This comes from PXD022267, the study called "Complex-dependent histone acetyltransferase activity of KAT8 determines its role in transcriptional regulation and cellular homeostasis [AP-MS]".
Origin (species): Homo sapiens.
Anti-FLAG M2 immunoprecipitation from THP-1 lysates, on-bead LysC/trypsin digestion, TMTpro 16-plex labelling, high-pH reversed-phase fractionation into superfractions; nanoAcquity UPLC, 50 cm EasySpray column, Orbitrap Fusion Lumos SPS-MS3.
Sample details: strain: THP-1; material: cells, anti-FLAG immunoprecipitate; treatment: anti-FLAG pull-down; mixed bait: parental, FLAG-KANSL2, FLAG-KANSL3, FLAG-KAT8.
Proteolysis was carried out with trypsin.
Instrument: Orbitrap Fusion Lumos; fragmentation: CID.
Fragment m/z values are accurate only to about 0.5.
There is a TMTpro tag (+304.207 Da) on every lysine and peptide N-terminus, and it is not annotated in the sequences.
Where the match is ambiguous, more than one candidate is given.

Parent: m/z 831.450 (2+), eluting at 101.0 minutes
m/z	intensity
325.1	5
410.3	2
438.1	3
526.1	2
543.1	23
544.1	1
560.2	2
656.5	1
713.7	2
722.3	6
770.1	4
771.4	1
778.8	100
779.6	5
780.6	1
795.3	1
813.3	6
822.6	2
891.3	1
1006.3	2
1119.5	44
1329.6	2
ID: GVVDSEDLPLNIS
Chance of being right: 85%
Competing matches: GVVDSEDIPLNLS - 5%
Modified residues: only the fixed ones | Share of listed intensity explained: 37% | Cleavages seen: 5 of 12 | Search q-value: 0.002 | Termini: one end was not made by the enzyme | Order taken from the database: G1-V3, D4-E6, P9-L10, N11-S13
Fragment ions (best match): 526.1 y5-NH3+, 543.1 y5+, 544.1 y5+ isotope, 560.2 b3+, 822.6 parent-H2O++, 891.3 b6+, 1006.3 b7+, 1119.5 b8+, 1329.6 b10+